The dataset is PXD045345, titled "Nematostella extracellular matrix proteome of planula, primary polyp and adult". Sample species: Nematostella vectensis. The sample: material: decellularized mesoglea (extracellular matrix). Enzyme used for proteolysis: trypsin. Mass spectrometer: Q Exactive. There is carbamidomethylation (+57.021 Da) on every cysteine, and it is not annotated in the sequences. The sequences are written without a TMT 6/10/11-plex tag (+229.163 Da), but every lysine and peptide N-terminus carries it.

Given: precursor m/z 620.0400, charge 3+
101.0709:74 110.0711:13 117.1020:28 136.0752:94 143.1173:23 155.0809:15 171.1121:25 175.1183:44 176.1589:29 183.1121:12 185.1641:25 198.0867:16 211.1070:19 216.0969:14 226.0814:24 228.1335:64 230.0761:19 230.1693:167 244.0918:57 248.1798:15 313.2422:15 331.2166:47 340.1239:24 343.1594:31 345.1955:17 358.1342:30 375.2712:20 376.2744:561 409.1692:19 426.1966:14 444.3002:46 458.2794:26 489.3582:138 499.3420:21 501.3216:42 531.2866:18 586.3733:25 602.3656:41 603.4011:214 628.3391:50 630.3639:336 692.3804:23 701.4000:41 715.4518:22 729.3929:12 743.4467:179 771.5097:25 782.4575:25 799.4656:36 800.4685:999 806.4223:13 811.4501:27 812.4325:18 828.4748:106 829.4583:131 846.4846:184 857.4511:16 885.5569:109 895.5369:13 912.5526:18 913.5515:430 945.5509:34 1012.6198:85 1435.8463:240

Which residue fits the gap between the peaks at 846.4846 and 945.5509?
That is a gap of 99.0663, so it matches valine (V) (residue mass 99.0684).

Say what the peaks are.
{"immonium Q": 101.0709, "int LG-CO": 143.1173, "int LG": 171.1121, "int QD-CO": 216.0969, "int VQ": 228.1335, "int DN": 230.0761, "intact tag": 230.1693, "int QD": 244.0918, "b1": 331.2166, "int VQD": 343.1594, "int QDN": 358.1342, "y1": 376.2744, "b2": 444.3002, "y2": 489.3582, "b3": 501.3216, "y3-NH3": 586.3733, "a4": 602.3656, "y3": 603.4011, "b4": 630.3639, "y4-NH3": 701.4000, "a5": 715.4518, "b5": 743.4467, "b6-H2O": 782.4575, "b6": 800.4685, "y5-H2O": 828.4748, "y5-NH3": 829.4583, "y5": 846.4846, "a7": 885.5569, "b7-H2O": 895.5369, "b7": 913.5515, "y6": 945.5509, "b8": 1012.6198}

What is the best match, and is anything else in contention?
1. TLGELGLVQDNIK, probability 0.99

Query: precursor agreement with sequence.
Computed m/z 620.0398, giving +0.2 ppm error.

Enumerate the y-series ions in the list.
y1, y2, y3, y5 and y6.